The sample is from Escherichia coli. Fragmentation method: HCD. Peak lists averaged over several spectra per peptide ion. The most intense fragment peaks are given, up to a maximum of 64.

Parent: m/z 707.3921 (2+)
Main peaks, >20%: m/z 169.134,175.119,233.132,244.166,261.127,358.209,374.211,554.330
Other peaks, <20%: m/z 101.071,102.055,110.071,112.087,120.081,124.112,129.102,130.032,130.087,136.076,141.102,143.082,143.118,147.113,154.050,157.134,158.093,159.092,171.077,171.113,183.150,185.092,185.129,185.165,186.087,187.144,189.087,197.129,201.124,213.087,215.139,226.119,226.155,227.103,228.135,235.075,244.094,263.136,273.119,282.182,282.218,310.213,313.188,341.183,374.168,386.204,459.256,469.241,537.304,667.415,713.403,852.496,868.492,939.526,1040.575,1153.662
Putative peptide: M[Oxidation]IITSGQIPVNPK
Confidence: 99%
Lower-ranked matches: n/a
Mods: oxidation on M1 | Calculated mass: 1412.7697 Da | From protein: 2-iminobutanoate/2-iminopropanoate deaminase (ridA, P0AF93) | Protein positions: 26-38 | Protein's organism: Escherichia coli
Annotated peaks:
a2 233.13
y5 554.33
b2 261.13
y2 244.17
y3 358.21
b3 374.21
y1 147.11
y1-H2O 129.10
b2-CH4SO 197.13
int(TSGQ) 374.17
y3-NH3 341.18
b3-CH4SO 310.21
int(SGQ) 273.12
y10 1040.58
y5-NH3 537.30
y1-NH3 130.09
int(IT) 215.14
imm(Q) 101.07
int(IT-CO) 187.14
y9 939.53
int(GQ) 186.09
y6 667.42
y8 852.50
y2-H2O 226.16
int(TS-H2O) 171.08
y11 1153.66
int(GQ-CO) 158.09
int(TS) 189.09
int(SGQI) 386.20